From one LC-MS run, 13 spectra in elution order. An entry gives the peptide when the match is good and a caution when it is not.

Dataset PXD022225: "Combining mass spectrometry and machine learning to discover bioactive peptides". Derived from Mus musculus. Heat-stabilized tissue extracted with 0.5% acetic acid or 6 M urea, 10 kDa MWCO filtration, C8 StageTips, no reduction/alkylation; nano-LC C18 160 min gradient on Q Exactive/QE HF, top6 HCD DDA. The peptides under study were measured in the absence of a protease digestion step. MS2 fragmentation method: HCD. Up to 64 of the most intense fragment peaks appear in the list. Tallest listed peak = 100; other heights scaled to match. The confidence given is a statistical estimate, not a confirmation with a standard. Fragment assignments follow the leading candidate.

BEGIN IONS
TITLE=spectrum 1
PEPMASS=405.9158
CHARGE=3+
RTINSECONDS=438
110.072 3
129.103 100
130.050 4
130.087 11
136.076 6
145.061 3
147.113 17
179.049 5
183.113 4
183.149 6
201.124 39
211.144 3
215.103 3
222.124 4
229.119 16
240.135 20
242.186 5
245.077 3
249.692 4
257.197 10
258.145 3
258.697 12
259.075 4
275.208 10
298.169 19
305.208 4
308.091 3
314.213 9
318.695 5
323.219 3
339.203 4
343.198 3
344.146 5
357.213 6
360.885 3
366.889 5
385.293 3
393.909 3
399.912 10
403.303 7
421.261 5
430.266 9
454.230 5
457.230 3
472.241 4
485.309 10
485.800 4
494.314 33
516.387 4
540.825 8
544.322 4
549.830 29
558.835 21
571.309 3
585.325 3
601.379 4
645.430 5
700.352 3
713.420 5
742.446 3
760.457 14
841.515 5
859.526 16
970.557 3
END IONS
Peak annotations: 147.113 is y(1) +K, 275.208 is y(2) +K, 403.303 is y(3) +K, 516.387 is y(4) +L, 258.697 is y(4)(2+), 645.430 is y(5) +E, 323.219 is y(5)(2+), 760.457 is y(6) +D, 859.526 is y(7) +V, 430.266 is y(7)(2+), 494.314 is y(8)(2+) +K, 558.835 is y(9)(2+) +E, 229.119 is b(2) +VE, 357.213 is b(3) +K, 571.309 is b(5) +VD, 700.352 is b(6) +E, 129.103 is y(1)-H2O, 130.087 is y(1)-NH3, 257.197 is y(2)-H2O, 385.293 is y(3)-H2O, 314.213 is y(5)-H2O(2+), 742.446 is y(6)-H2O, 841.515 is y(7)-H2O, 421.261 is y(7)-H2O(2+), 485.309 is y(8)-H2O(2+), 485.800 is y(8)-NH3(2+), 549.830 is y(9)-H2O(2+), 339.203 is b(3)-H2O, 201.124 is a(2), 399.912 is parent-H2O(3+), 215.103 is internal VD, 240.135 is internal EK-H2O, 242.186 is internal LK, 245.077 is internal DE, 258.145 is internal EK, 343.198 is internal KVD, 344.146 is internal VDE, 457.230 is internal VDEL, 472.241 is internal EKVD
Likeliest peptide: VEKVDELKKK
Confidence in the match: almost certain, 99%
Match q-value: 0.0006
From protein: Acyl-CoA-binding protein (Dbi, P31786)
Species: Mus musculus
Measured neutral mass: 1214.726 Da
Residues whose order the peaks leave open: none

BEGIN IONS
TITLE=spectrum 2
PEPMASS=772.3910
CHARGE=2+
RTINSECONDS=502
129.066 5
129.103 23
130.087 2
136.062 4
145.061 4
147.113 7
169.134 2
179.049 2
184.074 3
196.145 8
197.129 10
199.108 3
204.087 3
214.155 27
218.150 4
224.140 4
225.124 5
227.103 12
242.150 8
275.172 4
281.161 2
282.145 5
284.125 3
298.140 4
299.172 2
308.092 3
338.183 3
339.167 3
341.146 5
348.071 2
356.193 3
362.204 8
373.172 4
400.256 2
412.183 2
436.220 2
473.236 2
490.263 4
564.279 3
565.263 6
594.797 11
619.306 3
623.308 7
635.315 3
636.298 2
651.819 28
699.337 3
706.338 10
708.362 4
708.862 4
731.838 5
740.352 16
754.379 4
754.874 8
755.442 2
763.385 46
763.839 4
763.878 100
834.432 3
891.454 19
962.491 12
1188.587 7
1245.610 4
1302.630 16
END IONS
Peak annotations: 147.113 is y(1) +K, 218.150 is y(2) +A, 275.172 is y(3) +G, 362.204 is y(4) +S, 490.263 is y(5) +Q, 619.306 is y(6) +E, 706.338 is y(7) +S, 834.432 is y(8) +K, 891.454 is y(9) +G, 962.491 is y(10) +A, 1188.587 is y(12) +PE, 594.797 is y(12)(2+), 1245.610 is y(13) +G, 623.308 is y(13)(2+), 1302.630 is y(14) +G, 651.819 is y(14)(2+), 708.362 is y(15)(2+) +I, 242.150 is b(2) +QI, 299.172 is b(3) +G, 356.193 is b(4) +G, 699.337 is b(15)(2+), 129.103 is y(1)-H2O, 130.087 is y(1)-NH3, 473.236 is y(5)-NH3, 224.140 is b(2)-H2O, 225.124 is b(2)-NH3, 281.161 is b(3)-H2O, 282.145 is b(3)-NH3, 338.183 is b(4)-H2O, 339.167 is b(4)-NH3, 436.220 is b(5)-NH3, 564.279 is b(6)-H2O, 565.263 is b(6)-NH3, 636.298 is b(7)-NH3, 214.155 is a(2), 763.385 is parent-H2O(2+), 763.878 is parent-NH3(2+), 129.066 is internal AG, 145.061 is internal SG, 199.108 is internal PE-CO, 227.103 is internal PE, 284.125 is internal GPE, 298.140 is internal PEA, 341.146 is internal GGPE, 708.862 is y(15)(2+) 13C
Likeliest peptide: QIGGPEAGKSEQSGAK
Confidence in the match: almost certain, 99%
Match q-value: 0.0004
From protein: Heat shock protein beta-1 (Hspb1, P14602)
Species: Mus musculus
Measured neutral mass: 1542.767 Da
Residues whose order the peaks leave open: P5-E6

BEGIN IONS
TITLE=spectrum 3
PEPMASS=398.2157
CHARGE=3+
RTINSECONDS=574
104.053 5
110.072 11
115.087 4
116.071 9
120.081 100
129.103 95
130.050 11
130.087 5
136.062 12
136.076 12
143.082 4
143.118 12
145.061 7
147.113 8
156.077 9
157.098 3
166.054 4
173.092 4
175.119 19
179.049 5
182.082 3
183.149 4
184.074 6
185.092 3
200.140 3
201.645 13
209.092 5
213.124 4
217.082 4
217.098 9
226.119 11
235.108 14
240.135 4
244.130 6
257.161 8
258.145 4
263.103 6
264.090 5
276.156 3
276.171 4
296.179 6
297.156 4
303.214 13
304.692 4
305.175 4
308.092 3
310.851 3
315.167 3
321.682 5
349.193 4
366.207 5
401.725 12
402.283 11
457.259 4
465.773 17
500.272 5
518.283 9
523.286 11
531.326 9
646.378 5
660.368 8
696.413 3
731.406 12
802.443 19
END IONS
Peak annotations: 175.119 is y(1) +R, 303.214 is y(2) +K, 402.283 is y(3) +V, 201.645 is y(3)(2+), 531.326 is y(4) +E, 660.368 is y(5) +E, 731.406 is y(6) +A, 366.207 is y(6)(2+), 802.443 is y(7) +A, 401.725 is y(7)(2+), 465.773 is y(8)(2+) +K, 310.851 is y(8)(3+), 523.286 is y(9)(2+) +D, 349.193 is y(9)(3+), 263.103 is b(2) +FD, 257.161 is y(4)-H2O(2+), 321.682 is y(5)-H2O(2+), 457.259 is y(8)-NH3(2+), 235.108 is a(2), 115.087 is internal AA-CO, 143.082 is internal AA, 200.140 is internal KA, 244.130 is internal DK, 315.167 is internal DKA, 120.081 is immonium F
Likeliest peptide: FDKAAEEVKR
Confidence in the match: almost certain, 99%
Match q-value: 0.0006
From protein: Acyl-CoA-binding protein (Dbi, P31786)
Species: Mus musculus
Measured neutral mass: 1191.625 Da
Residues whose order the peaks leave open: none

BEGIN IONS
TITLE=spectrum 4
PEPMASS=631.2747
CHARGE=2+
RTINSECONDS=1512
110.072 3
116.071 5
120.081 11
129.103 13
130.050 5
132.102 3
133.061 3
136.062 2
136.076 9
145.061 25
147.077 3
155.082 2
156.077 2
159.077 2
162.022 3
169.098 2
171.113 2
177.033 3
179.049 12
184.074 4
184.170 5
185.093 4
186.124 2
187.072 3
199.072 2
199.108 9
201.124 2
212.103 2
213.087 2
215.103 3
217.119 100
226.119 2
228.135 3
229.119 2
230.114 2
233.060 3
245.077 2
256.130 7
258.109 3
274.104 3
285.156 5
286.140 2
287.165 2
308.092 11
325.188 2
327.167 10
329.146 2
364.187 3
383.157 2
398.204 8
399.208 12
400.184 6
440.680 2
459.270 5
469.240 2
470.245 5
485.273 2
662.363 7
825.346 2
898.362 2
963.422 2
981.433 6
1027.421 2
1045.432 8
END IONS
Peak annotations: 217.119 is y(2) +PT, 364.187 is y(3) +F, 898.362 is b(8), 1045.432 is b(9) +F, 199.108 is y(2)-H2O, 440.680 is b(8)-H2O(2+), 981.433 is b(9)-CH4SO, 1027.421 is b(9)-H2O, 120.081 is immonium F, 136.076 is immonium Y
Likeliest peptide: YGKGEM(ox)DTFPT
Confidence in the match: about even, 60%
Measured neutral mass: 1260.535 Da

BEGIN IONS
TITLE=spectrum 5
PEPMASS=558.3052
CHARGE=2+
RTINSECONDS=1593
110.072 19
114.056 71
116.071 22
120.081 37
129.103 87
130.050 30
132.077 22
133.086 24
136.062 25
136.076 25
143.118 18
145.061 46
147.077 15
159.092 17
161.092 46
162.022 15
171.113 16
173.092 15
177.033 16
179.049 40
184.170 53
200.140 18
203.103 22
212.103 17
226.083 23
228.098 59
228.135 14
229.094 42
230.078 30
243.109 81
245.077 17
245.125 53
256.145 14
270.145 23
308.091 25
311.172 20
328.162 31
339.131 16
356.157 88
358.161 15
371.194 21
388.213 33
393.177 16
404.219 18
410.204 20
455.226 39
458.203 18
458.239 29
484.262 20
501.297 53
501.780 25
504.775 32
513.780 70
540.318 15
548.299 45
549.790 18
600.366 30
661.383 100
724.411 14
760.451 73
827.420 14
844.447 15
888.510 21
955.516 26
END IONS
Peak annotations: 161.092 is y(2) +AA, 548.299 is y(5) +RCK, 661.383 is y(6) +I, 760.451 is y(7) +V, 888.510 is y(8) +Q, 501.780 is y(9)(2+) +N, 114.056 is b(1) +(ac)-A, 228.098 is b(2) +N, 356.157 is b(3) +Q, 455.226 is b(4) +V, 724.411 is b(6) +IR, 827.420 is b(7) +C, 955.516 is b(8) +K, 513.780 is b(9)(2+) +A, 339.131 is b(3)-NH3, 504.775 is b(9)-H2O(2+), 328.162 is a(3), 549.790 is parent-NH3(2+), 388.213 is internal RCK, 501.297 is internal IRCK
Likeliest peptide: (ac)-ANQVIRCKAA
Confidence in the match: almost certain, 99%
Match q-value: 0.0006
From protein: Alcohol dehydrogenase class-3 (Adh5, P28474)
Species: Mus musculus
Measured neutral mass: 1114.596 Da
Residues whose order the peaks leave open: none

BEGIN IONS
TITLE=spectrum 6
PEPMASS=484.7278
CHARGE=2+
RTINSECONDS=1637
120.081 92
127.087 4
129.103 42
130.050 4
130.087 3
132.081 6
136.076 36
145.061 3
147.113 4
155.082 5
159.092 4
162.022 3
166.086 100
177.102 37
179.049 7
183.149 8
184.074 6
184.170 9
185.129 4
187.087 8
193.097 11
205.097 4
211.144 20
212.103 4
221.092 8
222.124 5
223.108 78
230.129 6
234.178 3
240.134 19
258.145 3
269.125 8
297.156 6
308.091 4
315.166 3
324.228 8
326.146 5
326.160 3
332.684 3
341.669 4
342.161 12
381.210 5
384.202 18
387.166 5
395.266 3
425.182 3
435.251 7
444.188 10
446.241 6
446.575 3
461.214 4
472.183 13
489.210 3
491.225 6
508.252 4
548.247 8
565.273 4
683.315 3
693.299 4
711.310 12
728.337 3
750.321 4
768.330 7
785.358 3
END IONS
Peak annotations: 166.086 is y(1) +F, 223.108 is y(2) +G, 711.310 is y(7), 258.145 is b(2) +EK, 315.166 is b(3) +G, 205.097 is y(2)-H2O, 425.182 is y(4)-H2O, 240.134 is b(2)-H2O, 297.156 is b(3)-H2O, 508.252 is b(5)-H2O, 565.273 is b(6)-H2O, 728.337 is b(7)-H2O, 785.358 is b(8)-H2O, 127.087 is internal GP-CO, 155.082 is internal GP, 193.097 is internal GY-CO, 212.103 is internal PN, 221.092 is internal GY, 269.125 is internal GPN, 326.146 is internal GPNG, 489.210 is internal PNGYG, 120.081 is immonium F, 136.076 is immonium Y
Likeliest peptide: EKGPNGYGF
Confidence in the match: almost certain, 99%
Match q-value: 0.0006
Measured neutral mass: 967.441 Da
Residues whose order the peaks leave open: E1-K2, P4-Y7

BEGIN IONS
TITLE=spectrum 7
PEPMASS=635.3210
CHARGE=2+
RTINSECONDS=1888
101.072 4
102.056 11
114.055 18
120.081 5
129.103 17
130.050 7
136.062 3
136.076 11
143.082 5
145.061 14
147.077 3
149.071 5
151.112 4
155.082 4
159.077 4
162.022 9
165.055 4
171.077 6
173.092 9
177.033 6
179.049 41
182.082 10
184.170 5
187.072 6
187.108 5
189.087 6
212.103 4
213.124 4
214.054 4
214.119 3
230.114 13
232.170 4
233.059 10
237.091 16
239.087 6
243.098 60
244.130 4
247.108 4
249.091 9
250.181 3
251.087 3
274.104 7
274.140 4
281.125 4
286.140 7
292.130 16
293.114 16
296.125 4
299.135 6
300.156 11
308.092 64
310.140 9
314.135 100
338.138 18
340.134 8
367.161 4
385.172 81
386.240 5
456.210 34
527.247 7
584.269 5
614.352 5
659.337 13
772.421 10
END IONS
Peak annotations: 182.082 is y(1) +Y, 310.140 is y(2) +Q, 159.077 is b(2) +SA, 386.240 is b(4) +KV, 659.337 is b(7) +SDA, 772.421 is b(8) +I, 292.130 is y(2)-H2O, 293.114 is y(2)-NH3, 286.140 is b(6)-NH3(2+), 101.072 is immonium Q, 136.076 is immonium Y
Likeliest peptide: SAKVSDAISTQY
Confidence in the match: highly likely, 90%
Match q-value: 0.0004
From protein: Succinate dehydrogenase [ubiquinone] flavoprotein subunit, mitochondrial (Sdha, Q8K2B3)
Species: Mus musculus
Measured neutral mass: 1268.627 Da
Residues whose order the peaks leave open: S1-A2, K3-V4, S5-A7, S9-T10

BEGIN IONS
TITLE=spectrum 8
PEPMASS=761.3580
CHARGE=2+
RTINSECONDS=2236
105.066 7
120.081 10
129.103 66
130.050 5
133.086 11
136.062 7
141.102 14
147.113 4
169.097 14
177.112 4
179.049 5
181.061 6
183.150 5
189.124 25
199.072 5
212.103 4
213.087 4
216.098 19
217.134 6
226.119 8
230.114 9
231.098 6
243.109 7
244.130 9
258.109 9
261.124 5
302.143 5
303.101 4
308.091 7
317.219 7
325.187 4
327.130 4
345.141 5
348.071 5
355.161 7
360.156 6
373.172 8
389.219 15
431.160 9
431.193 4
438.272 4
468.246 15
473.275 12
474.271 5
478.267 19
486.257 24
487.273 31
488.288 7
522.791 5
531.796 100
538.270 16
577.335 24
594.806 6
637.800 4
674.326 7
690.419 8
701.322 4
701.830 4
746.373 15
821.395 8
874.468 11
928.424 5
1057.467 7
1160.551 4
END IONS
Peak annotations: 701.322 is y(6), 169.097 is b(2) +AP, 431.193 is b(4) +FD, 674.326 is b(6) +SR, 821.395 is b(7) +F, 1160.551 is b(10) +PNQ, 637.800 is b(11)(2+) +N, 701.830 is b(12)(2+) +Q, 230.114 is y(2)-H2O, 231.098 is y(2)-NH3, 345.141 is y(3)-NH3, 141.102 is a(2), 120.081 is immonium F
Likeliest peptide: APFDSRFPNQNQT
Confidence in the match: highly likely, 90%
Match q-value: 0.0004
From protein: Cytochrome c oxidase subunit 6B1 (Cox6b1, P56391)
Species: Mus musculus
Measured neutral mass: 1520.701 Da
Residues whose order the peaks leave open: A1-P2, F3-D4, S5-R6, P8-Q10

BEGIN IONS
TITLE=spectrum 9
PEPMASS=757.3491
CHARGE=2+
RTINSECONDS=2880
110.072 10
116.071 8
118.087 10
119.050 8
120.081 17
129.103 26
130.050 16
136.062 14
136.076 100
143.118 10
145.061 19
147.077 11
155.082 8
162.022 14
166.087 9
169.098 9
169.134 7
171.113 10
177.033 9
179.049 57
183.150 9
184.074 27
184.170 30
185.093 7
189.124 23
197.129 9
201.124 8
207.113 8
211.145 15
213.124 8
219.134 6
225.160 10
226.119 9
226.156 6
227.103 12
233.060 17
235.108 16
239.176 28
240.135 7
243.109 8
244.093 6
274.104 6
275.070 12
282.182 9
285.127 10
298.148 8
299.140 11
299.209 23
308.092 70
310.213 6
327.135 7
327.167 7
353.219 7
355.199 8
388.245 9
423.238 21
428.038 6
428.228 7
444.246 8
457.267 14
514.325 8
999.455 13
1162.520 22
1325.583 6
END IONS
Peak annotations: 118.087 is y(1) +V, 189.124 is y(2) +A, 145.061 is b(2) +GS, 999.455 is b(9), 1162.520 is b(10) +Y, 1325.583 is b(11) +Y, 171.113 is y(2)-H2O, 226.119 is b(3)-H2O, 327.167 is internal PQT, 110.072 is immonium H, 136.076 is immonium Y
Likeliest peptide: GSVEHPQTYYYAV
Confidence in the match: highly likely, 90%
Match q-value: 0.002
From protein: Serotransferrin (Tf, Q921I1)
Species: Mus musculus
Measured neutral mass: 1512.684 Da
Residues whose order the peaks leave open: G1-S2, V3-Y9

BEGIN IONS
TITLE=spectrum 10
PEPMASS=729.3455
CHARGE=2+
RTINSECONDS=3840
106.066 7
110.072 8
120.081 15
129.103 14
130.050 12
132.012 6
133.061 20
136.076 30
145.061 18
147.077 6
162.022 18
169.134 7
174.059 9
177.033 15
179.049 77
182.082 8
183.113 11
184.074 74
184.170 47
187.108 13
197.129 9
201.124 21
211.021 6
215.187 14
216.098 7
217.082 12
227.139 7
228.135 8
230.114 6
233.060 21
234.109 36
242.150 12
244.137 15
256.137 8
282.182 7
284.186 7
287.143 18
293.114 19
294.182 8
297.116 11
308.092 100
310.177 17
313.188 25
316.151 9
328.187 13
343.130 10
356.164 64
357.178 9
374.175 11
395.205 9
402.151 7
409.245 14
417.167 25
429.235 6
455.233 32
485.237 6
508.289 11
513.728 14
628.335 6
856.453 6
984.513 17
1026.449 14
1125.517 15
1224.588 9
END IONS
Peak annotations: 133.061 is y(1) +N, 234.109 is y(2) +T, 1026.449 is b(10), 513.728 is b(10)(2+), 1125.517 is b(11) +V, 1224.588 is b(12) +V, 216.098 is y(2)-H2O, 217.082 is y(2)-NH3, 316.151 is y(3)-NH3, 110.072 is immonium H, 120.081 is immonium F
Likeliest peptide: PGHLQEGFGCVVTN
Confidence in the match: highly likely, 90%
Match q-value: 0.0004
From protein: SERPINE1 mRNA-binding protein 1 (Serbp1, Q9CY58)
Species: Mus musculus
Measured neutral mass: 1456.676 Da
Residues whose order the peaks leave open: P1-C10

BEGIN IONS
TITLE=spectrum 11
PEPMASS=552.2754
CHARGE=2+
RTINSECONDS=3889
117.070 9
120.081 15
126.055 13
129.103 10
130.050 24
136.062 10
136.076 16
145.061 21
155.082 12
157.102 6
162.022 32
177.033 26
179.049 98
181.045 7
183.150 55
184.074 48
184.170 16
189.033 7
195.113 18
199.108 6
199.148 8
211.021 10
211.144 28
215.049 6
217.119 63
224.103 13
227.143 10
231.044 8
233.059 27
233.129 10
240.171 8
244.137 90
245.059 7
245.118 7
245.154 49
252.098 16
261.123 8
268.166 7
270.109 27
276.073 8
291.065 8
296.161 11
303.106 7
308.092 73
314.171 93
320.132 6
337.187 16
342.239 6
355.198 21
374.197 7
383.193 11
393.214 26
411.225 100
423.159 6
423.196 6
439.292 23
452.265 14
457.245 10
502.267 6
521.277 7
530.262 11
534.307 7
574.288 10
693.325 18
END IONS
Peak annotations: 217.119 is y(2) +PT, 314.171 is y(3) +P, 411.225 is y(4) +P, 574.288 is y(5) +Y, 270.109 is b(3) +DGP, 383.193 is b(4) +I, 530.262 is b(5) +F, 693.325 is b(6) +Y, 199.108 is y(2)-H2O, 296.161 is y(3)-H2O, 393.214 is y(4)-H2O, 252.098 is b(3)-H2O, 145.061 is a(2), 355.198 is a(4), 502.267 is a(5), 268.166 is internal GPI, 521.277 is internal PIFY, 120.081 is immonium F, 136.076 is immonium Y
Likeliest peptide: DGPIFYPPPT
Confidence in the match: almost certain, 99%
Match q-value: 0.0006
Measured neutral mass: 1102.536 Da
Residues whose order the peaks leave open: D1-P3, P9-T10

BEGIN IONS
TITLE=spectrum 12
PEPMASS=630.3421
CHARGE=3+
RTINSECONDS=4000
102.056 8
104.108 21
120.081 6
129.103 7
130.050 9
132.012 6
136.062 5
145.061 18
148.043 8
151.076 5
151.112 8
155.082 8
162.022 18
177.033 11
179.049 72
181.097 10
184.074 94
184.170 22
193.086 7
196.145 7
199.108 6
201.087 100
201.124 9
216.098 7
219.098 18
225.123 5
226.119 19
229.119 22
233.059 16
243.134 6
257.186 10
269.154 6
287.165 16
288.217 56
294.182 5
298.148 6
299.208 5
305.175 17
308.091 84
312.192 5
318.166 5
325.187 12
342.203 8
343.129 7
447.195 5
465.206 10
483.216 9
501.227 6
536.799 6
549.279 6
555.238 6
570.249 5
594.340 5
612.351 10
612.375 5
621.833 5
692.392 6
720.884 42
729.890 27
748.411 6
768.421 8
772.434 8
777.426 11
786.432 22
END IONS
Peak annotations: 219.098 is y(2) +EA, 318.166 is y(3) +V, 549.279 is b(4), 748.411 is b(6) +KA, 536.799 is b(9)(2+) +PQV, 729.890 is b(13)(2+), 786.432 is b(14)(2+) +L, 201.087 is y(2)-H2O, 621.833 is b(11)-H2O(2+), 720.884 is b(13)-H2O(2+), 777.426 is b(14)-H2O(2+), 294.182 is internal PTL-H2O, 312.192 is internal PTL, 325.187 is internal PQV, 342.203 is internal LVE, 102.056 is immonium E
Likeliest peptide: RYTQKAPQVSTPTLVEA
Confidence in the match: highly likely, 90%
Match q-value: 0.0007
From protein: Albumin (Alb, P07724)
Species: Mus musculus
Measured neutral mass: 1888.004 Da
Residues whose order the peaks leave open: R1-Q4, K5-A6, P7-V9, S10-T13, E16-A17

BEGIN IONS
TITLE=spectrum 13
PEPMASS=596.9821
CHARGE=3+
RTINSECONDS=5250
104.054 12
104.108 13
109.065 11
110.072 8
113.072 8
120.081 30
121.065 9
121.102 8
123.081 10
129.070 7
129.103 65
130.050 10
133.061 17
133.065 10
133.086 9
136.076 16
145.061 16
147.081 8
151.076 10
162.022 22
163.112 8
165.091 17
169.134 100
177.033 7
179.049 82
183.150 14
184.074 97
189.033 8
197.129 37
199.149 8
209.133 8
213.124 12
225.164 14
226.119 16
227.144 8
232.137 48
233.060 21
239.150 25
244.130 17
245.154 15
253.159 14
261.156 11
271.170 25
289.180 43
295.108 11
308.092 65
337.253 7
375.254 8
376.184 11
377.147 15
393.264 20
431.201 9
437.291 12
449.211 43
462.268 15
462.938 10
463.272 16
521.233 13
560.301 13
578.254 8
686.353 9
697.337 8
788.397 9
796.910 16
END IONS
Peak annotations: 133.061 is y(1) +N, 261.156 is y(2) +K, 376.184 is y(3) +D, 796.910 is y(13)(2+), 197.129 is b(2) +PV, 686.353 is b(6), 244.130 is y(2)-NH3, 788.397 is y(13)-NH3(2+), 169.134 is a(2), 377.147 is internal FDN, 104.054 is immonium M, 120.081 is immonium F
Likeliest peptide: PVFDNLMQQKLVDKN
Confidence in the match: highly likely, 90%
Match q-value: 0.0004
Measured neutral mass: 1787.924 Da
Residues whose order the peaks leave open: P1-V2, F3-L6, M7-V12